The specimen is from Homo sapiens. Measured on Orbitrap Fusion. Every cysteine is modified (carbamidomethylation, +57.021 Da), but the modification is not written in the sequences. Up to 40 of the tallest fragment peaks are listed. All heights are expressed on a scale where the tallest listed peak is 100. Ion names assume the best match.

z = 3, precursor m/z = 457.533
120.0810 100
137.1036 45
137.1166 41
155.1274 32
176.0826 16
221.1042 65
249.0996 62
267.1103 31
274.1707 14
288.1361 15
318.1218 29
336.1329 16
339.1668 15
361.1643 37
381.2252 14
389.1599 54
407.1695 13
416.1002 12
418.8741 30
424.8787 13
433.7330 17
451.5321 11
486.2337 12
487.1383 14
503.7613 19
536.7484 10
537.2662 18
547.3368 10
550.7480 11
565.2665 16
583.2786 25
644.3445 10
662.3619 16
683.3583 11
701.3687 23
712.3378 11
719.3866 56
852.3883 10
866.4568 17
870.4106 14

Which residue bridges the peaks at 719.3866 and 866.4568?
A gap of 147.0702 fits phenylalanine (F), residue mass 147.0684.

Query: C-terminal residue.
Lysine, i.e. K.

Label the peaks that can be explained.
{"y1+ +K[Label:13C(6)15N(2)]": 155.1274, "y3+ +PE": 381.2252, "y4+ +R[Label:13C(6)15N(4)]": 547.3368, "y4++": 274.1707, "y5+ +D": 662.3619, "y6+ +G": 719.3866, "y7+ +F": 866.4568, "y7++": 433.7330, "b2+ +EH": 267.1103, "y1-H2O+": 137.1166, "y5-H2O+": 644.3445, "y6-H2O+": 701.3687, "y9-H3PO4++": 503.7613, "b2-H2O+": 249.0996, "b3-H3PO4+": 336.1329, "b3-H2O+": 416.1002, "b4-H3PO4+": 407.1695, "b4-H2O+": 487.1383, "precursor-H3PO4+++": 424.8787, "precursor-H2O+++": 451.5321, "internal GDR[Label:13C(6)15N(4)]": 339.1668, "internal FGDR[Label:13C(6)15N(4)]": 486.2337, "immonium F": 120.0810}

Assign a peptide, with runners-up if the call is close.
EHS[Phospho]AFGDR[Label:13C(6)15N(4)]PEK[Label:13C(6)15N(2)] (99%)